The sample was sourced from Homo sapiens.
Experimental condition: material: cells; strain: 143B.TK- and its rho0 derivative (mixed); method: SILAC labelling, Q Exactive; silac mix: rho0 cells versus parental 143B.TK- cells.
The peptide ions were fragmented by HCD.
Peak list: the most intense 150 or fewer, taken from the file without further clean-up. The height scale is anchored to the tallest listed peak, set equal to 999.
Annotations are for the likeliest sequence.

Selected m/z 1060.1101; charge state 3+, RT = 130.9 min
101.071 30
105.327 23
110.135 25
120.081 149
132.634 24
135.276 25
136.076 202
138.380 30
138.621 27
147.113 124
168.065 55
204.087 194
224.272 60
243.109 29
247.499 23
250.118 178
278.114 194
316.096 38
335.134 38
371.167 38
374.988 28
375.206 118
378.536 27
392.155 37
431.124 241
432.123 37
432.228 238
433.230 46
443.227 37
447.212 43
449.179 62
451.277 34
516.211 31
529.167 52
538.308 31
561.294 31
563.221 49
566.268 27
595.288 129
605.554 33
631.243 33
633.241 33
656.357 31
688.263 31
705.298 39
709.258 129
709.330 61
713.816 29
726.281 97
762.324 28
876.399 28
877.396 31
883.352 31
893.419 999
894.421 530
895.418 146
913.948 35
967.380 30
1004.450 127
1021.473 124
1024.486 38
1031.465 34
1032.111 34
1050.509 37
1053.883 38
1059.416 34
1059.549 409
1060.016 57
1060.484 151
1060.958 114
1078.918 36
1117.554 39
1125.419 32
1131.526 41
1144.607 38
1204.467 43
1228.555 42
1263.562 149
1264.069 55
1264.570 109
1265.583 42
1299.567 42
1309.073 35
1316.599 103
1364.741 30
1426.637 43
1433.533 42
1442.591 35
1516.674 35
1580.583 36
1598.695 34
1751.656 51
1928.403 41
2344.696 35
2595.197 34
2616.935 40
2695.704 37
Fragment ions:
101.071 immonium Q
120.081 immonium F
136.076 immonium Y
147.113 y1
243.109 int NQ
250.118 a2
278.114 b2
335.134 b3
371.167 int NQQ
375.206 y3
392.155 b4
432.228 y4
433.230 y4 isotope
447.212 y8++
449.179 b5
563.221 b6
566.268 y10-H2O++
595.288 y5
705.298 y12-NH3++
709.258 b7-NH3
709.330 y6
713.816 y12++
726.281 b7
762.324 y13-NH3++
876.399 y8-NH3
877.396 y8-NH3 isotope
893.419 y8
894.421 y8 isotope
895.418 y8 2nd isotope
1004.450 y9-NH3
1021.473 y9
1131.526 y10-H2O
1204.467 b12
1263.562 y11
1264.570 y11 isotope
1265.583 y11 2nd isotope
1426.637 y12
1433.533 b14
1580.583 b15
1751.656 b17
Top hit: NYGGGNYGSGNYNDFGNYNQQPSNYGPMK selected as M+1 (0.90)
Mods: none | Molecular formula: C137H185N39O48S | Theoretical neutral mass: 3176.2955 Da | Matched intensity: 61% | Bond coverage: 18 of 28 | Observed mass: 3177.308 Da (M+1 peak)